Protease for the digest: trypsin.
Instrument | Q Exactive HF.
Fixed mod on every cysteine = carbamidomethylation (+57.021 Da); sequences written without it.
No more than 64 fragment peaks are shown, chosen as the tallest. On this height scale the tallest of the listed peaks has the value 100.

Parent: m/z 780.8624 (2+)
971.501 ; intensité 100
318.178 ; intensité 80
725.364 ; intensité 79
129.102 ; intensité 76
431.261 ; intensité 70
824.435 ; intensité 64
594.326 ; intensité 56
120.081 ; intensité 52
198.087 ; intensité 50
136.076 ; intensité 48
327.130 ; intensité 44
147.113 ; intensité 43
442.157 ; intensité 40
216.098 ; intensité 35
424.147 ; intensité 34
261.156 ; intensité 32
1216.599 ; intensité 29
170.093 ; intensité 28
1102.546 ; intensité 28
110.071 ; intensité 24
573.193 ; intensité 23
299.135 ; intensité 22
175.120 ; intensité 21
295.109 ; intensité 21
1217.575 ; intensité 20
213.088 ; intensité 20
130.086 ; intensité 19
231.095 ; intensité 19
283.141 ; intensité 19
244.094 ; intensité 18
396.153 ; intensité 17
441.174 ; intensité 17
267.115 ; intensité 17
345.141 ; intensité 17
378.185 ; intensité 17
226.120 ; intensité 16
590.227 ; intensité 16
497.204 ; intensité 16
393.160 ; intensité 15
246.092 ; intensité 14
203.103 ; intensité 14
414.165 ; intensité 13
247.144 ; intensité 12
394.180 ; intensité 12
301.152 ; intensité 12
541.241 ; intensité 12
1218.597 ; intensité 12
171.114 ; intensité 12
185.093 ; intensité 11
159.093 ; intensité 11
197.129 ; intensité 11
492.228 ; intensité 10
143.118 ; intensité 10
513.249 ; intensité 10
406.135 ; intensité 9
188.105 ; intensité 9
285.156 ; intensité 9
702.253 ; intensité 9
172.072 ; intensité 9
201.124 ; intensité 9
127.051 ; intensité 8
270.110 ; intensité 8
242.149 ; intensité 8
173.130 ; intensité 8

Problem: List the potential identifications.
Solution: GGTENMFVMYLGNK (0.99)

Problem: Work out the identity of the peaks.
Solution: y8 (971.501); y3 (318.178); y6 (725.364); y1-H2O (129.102); y4 (431.261); y7 (824.435); y5 (594.326); imm(F) (120.081); b3-H2O (198.087); imm(Y) (136.076); b4-H2O (327.130); y1 (147.113); b5-NH3 (442.157); b3 (216.098); y2 (261.156); y10 (1216.599); y9 (1102.546); b6-NH3 (573.193); int MY (295.109); y1-NH3 (130.086); int EN (244.094); b5-H2O (441.174); int MY-CO (267.115); b4 (345.141); int MFV (378.185); b6 (590.227); int NMF (393.160); int NM (246.092); int FV (247.144); int VMY (394.180); y3-NH3 (301.152); int LG (171.114); int NMFV (492.228); int LG-CO (143.118); a3 (188.105); int LGN (285.156); int GN (172.072)

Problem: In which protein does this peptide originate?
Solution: Laminin subunit alpha-3 (LAMA3, Q16787), residues 2429 to 2442.

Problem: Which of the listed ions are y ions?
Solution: y1, y2, y3, y4, y5, y6, y7, y8, y9 and y10.

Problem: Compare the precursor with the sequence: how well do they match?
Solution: The calculated m/z comes out at 780.8629, for an error of -0.6 ppm.